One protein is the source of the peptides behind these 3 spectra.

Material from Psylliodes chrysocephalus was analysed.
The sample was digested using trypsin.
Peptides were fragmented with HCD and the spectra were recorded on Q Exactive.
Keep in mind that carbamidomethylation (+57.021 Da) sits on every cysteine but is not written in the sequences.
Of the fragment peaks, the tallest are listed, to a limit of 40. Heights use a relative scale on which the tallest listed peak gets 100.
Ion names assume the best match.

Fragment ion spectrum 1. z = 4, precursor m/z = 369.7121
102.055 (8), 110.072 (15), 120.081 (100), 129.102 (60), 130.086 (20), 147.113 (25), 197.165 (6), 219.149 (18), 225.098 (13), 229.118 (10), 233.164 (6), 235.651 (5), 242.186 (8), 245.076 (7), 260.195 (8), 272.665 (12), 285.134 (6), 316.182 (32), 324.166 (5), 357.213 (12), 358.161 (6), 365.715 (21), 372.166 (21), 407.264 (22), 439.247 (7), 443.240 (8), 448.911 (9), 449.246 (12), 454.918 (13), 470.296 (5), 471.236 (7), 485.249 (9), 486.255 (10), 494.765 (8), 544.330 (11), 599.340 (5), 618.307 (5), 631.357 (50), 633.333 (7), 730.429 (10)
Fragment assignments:
147.113 y_1 +K
260.195 y_2 +L
407.264 y_3 +F
544.330 y_4 +H
272.665 y_4 2+
631.357 y_5 +S
316.182 y_5 2+
730.429 y_6 +V
365.715 y_6 2+
439.247 y_7 2+ +F
454.918 y_11 3+
242.186 b_2 +LK
470.296 b_4 +LD
235.651 b_4 2+
599.340 b_5 +E
129.102 y_1-H2O
130.086 y_1-NH3
494.765 y_8-H2O 2+
225.098 SH internal
229.118 LD internal
245.076 DE internal
285.134 HF internal
324.166 VSH internal
357.213 KLD internal
358.161 LDE internal
372.166 SHF internal
471.236 FVSH internal
485.249 SHFL internal
486.255 KLDE internal
102.055 imm. E
110.072 imm. H
120.081 imm. F
Likeliest peptide: LKLDEFVSHFLK (almost certain)

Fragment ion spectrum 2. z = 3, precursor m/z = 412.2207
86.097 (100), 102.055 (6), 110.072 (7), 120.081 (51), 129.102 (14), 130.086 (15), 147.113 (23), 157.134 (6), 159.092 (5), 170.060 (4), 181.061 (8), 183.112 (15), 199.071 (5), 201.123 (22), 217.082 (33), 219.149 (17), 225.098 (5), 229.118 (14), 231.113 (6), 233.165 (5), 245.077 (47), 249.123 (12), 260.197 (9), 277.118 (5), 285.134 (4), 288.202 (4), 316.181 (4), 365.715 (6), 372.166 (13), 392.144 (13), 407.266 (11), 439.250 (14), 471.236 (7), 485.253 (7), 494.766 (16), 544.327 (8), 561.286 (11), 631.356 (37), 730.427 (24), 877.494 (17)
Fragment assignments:
147.113 y_1 +K
260.197 y_2 +L
407.266 y_3 +F
544.327 y_4 +H
631.356 y_5 +S
316.181 y_5 2+
730.427 y_6 +V
365.715 y_6 2+
877.494 y_7 +F
439.250 y_7 2+
561.286 y_9 2+ +DE
229.118 b_2 +LD
129.102 y_1-H2O
130.086 y_1-NH3
494.766 y_8-H2O 2+
201.123 a_2
217.082 DE-CO internal
225.098 SH internal
245.077 DE internal
249.123 EF-CO internal
277.118 EF internal
285.134 HF internal
372.166 SHF internal
392.144 DEF internal
471.236 FVSH internal
485.253 SHFL internal
86.097 imm. L/I
102.055 imm. E
110.072 imm. H
120.081 imm. F
Likeliest peptide: LDEFVSHFLK (almost certain)

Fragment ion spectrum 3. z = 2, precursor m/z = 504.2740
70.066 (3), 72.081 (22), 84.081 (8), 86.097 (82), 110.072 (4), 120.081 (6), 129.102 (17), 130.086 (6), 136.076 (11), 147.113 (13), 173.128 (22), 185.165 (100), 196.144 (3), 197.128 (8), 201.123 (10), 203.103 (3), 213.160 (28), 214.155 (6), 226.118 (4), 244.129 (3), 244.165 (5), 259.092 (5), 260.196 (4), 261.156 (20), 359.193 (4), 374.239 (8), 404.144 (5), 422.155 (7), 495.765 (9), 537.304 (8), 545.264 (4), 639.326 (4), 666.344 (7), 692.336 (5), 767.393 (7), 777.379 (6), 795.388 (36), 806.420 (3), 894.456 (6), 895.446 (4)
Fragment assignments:
147.113 y_1 +K
261.156 y_2 +N
374.239 y_3 +L
537.304 y_4 +Y
666.344 y_5 +E
795.388 y_6 +E
894.456 y_7 +V
213.160 b_2 +LV
129.102 y_1-H2O
130.086 y_1-NH3
244.129 y_2-NH3
777.379 y_6-H2O
185.165 a_2
495.765 precursor-NH3 2+
259.092 EE internal
404.144 EEY-H2O internal
422.155 EEY internal
72.081 imm. V
84.081 imm. K-NH3
86.097 imm. L/I
136.076 imm. Y
Likeliest peptide: LVEEYLNK (almost certain)

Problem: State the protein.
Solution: S-(hydroxymethyl)glutathione dehydrogenase (PSYICH_LOCUS11903, A0A9P0CZV4).

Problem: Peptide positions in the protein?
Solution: LVEEYLNK (333-340), LKLDEFVSHFLK (342-353), LDEFVSHFLK (344-353).

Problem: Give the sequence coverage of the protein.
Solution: Coverage: 20 of 383 residues, 5%.